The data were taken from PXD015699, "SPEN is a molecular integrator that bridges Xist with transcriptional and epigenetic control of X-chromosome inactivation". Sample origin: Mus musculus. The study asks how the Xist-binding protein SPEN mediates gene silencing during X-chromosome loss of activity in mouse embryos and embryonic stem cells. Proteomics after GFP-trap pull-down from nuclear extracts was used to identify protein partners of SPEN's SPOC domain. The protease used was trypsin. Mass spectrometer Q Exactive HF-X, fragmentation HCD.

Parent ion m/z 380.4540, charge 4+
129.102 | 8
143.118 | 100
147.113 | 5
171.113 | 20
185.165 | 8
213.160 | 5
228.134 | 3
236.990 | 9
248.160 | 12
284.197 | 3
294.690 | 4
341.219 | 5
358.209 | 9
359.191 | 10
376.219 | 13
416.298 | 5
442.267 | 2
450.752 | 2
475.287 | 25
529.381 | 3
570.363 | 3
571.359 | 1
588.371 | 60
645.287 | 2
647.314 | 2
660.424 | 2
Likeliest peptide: NKTAGEEEMIKIR
Probability: 90%
Runners-up: none found
PTMs: none; Molecular formula: C63H111N19O22S; Mass error: -0.2 ppm; Matched intensity: 4%; Cleavages seen: 3 of 12; Protein: Protein FRG1 (Frg1, P97376); Residues: 169-181; Residues whose order the peaks leave open: N1-E8, K11-R13
Interpreted peaks:
* 416.298 = y3
* 450.752 = y7-H2O²⁺
* 529.381 = y4
* 660.424 = y5
Probable co-eluting peptide: GILVQTK (2+, m/z 379.74): y1 147.113, b2 171.113, y2 248.160, b3 284.197, y3 376.219, y4 475.287, y5 588.371